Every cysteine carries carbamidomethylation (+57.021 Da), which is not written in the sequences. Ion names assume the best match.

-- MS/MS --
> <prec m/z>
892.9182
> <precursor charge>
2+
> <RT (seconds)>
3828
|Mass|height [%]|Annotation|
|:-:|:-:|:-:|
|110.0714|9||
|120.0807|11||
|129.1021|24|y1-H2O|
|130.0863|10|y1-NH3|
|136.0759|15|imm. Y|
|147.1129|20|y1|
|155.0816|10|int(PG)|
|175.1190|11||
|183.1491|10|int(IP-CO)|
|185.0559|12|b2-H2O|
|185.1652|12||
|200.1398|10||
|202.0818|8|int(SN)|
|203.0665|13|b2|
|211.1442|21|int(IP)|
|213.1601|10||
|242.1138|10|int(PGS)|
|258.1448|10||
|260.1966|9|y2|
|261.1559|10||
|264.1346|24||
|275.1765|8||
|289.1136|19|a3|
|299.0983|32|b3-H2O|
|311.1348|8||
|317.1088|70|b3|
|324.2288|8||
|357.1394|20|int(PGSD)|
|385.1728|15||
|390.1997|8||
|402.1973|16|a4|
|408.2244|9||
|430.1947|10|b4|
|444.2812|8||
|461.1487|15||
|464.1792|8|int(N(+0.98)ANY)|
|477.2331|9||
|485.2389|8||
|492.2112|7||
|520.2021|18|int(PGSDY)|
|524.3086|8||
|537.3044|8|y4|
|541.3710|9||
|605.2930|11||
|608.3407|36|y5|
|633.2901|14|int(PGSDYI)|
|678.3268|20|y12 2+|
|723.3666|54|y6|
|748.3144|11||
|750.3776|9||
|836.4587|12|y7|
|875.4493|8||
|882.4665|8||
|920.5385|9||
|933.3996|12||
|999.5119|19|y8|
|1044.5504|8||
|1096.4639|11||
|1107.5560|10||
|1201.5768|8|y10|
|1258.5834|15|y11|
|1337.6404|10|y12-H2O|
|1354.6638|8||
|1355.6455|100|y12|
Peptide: DSNIPGSDYIN(+0.98)ANYIK (high, 99%)
PTMs: deamidation on N11; Calculated mass: 1783.8265 Da; Error: -2.6 ppm; Matched intensity: 66%; Protein match: Tyrosine-protein phosphatase non-receptor type 6 (PTPN6, P29350); Neutral mass: 1783.822 Da

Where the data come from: This one is from Homo sapiens. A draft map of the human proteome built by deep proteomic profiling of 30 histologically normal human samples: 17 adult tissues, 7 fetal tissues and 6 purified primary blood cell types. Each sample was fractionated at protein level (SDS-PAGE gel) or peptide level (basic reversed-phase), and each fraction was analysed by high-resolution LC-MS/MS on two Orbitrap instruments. Sample conditions: clinical group: histologically normal; time: adult; material: natural killer cells; extract: SDS-PAGE gel protein fractionation; method: gel fractionation, LTQ Orbitrap Elite; fraction: 14. Proteins were subjected to digestion with trypsin. The method of fragmentation was HCD.